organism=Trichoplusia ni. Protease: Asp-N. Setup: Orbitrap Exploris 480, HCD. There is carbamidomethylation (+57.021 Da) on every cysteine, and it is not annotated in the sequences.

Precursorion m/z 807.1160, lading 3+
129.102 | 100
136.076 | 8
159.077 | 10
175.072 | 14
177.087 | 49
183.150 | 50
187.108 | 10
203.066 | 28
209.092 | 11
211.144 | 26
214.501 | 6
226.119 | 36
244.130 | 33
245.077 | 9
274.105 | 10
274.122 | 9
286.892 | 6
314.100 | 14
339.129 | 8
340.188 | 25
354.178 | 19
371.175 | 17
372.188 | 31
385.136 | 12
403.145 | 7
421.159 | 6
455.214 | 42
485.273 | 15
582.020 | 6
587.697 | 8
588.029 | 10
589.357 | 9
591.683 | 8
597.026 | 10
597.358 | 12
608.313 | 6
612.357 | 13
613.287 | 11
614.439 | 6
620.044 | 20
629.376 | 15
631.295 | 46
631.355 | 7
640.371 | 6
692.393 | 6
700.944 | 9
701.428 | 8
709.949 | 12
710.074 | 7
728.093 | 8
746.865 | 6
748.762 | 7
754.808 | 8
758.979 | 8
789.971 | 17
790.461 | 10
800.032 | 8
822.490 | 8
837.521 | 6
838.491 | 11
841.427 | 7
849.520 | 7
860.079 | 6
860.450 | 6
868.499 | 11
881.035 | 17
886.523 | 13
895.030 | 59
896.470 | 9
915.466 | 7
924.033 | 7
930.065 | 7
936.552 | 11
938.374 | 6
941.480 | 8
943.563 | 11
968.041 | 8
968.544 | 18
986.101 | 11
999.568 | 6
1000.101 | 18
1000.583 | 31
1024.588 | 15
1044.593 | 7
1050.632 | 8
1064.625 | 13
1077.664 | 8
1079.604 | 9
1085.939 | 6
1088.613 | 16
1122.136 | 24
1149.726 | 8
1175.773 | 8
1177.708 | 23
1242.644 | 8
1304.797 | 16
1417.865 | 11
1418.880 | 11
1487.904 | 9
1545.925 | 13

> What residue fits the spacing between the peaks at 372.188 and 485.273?
Observed 113.085, residue mass 113.084, matched to leucine or isoleucine (L/I).

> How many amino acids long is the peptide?
Number of residues: 21.

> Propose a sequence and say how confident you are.
DKQIINRPLVKLCPLPIEDSA
Match confidence: 99%

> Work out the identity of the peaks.
y2: 177.087
y4: 421.159
y6: 631.295
y8: 841.427
y11: 1242.644
y17^2: 968.041
y18^2: 1024.588
y19^2: 1088.613
b2: 244.130
b3: 372.188
b4: 485.273
b7: 868.499
b10: 1177.708
b10^2: 589.357
b12: 1418.880
b12^2: 709.949
b13^2: 789.971
b14^2: 838.491
b15^2: 895.030
b16^2: 943.563
b17^2: 1000.101
b18^2: 1064.625
b19^2: 1122.136
y2-18: 159.077
y3-18: 274.105
y4-18: 403.145
y6-18: 613.287
y19-18^2: 1079.604
b2-18: 226.119
b3-18: 354.178
b12-18^2: 700.944
b12-17^2: 701.428
b15-17^2: 886.523
internal DS-28: 175.072
internal PL-28: 183.150
internal DS: 203.066
internal PL: 211.144
internal ED: 245.077
internal LC: 274.122
internal PIE: 340.188
internal LCP: 371.175
internal PIED: 455.214

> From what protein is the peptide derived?
Uncharacterized protein LOC113506870 (LOC113506870, A0A7E5WYF3), residues 998 to 1018.